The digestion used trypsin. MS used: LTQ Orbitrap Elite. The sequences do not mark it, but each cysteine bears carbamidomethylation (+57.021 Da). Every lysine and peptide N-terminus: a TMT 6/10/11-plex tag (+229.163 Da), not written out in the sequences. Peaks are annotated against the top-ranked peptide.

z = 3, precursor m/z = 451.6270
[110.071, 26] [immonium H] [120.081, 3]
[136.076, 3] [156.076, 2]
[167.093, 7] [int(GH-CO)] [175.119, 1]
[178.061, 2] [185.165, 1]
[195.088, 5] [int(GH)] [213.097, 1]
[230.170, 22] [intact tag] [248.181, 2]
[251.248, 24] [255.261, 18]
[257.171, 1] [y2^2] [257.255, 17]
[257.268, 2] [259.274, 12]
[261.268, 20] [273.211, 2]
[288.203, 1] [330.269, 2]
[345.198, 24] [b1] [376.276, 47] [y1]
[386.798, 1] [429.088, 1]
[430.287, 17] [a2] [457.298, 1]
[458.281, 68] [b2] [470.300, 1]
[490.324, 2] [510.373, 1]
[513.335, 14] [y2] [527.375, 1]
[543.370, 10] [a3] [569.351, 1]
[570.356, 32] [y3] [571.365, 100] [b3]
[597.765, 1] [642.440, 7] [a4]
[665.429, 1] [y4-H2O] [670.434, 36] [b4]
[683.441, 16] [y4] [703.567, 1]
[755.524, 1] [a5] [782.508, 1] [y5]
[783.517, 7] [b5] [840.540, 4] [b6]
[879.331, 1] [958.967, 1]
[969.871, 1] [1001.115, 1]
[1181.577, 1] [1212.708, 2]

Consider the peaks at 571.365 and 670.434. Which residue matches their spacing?
It works out to 99.069, which fits valine (V) (residue mass 99.068).

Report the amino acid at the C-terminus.
K = lysine.

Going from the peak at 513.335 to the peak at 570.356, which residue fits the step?
Gap: 57.021 | Match: glycine (G) | Residue mass: 57.021

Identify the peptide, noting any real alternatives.
DILVLGHK
Estimated confidence: very high, 99%
Runners-up: -

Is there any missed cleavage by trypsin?
No site was missed.